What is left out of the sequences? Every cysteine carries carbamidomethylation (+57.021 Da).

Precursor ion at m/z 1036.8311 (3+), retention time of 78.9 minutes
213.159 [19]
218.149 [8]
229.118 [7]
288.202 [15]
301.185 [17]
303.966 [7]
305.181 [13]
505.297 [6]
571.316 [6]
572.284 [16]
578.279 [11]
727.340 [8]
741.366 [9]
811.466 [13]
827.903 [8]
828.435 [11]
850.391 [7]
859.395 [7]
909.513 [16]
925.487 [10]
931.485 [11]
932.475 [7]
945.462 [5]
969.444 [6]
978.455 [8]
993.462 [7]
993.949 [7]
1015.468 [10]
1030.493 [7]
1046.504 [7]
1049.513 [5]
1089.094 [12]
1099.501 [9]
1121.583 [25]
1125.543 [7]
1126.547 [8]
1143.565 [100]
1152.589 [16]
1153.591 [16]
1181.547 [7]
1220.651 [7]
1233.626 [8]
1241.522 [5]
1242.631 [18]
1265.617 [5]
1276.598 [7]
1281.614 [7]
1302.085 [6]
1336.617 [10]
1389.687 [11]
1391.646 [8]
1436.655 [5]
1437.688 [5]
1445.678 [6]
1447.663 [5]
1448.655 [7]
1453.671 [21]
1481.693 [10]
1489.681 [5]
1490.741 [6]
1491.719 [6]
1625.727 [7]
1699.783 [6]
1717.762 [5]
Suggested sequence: no confident match

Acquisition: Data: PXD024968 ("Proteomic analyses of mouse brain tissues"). The sample was taken from Mus musculus. Digestion protease: trypsin. The instrument in this experiment was Q Exactive HF; ions were fragmented by HCD.